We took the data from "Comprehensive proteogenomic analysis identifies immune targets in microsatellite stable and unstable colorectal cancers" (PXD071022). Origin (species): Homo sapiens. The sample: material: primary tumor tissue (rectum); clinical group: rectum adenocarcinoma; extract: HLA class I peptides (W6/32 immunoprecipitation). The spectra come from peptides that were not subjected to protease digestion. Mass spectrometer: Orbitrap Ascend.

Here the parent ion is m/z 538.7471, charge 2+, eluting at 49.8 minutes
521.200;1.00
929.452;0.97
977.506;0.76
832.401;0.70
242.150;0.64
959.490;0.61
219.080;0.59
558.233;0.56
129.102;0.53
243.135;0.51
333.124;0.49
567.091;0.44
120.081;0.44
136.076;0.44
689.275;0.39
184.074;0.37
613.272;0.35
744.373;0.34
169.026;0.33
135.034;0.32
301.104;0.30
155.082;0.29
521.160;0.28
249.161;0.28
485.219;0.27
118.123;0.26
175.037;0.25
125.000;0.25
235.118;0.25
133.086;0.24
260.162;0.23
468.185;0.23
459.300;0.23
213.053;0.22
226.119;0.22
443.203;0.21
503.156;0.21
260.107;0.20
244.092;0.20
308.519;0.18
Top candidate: M(ox)ANPQMQQL
Est. probability: 99%
Also possible: n/a
Intensity explained: 34%
Neutral mass: 1075.480 Da
Peak identities:
260.162: y2
744.373: y6
929.452: y8
219.080: b2
333.124: b3
558.233: b5
689.275: b6
242.150: y2-H2O
243.135: y2-NH3
155.082: b2-CH4SO
485.219: internal PQMQ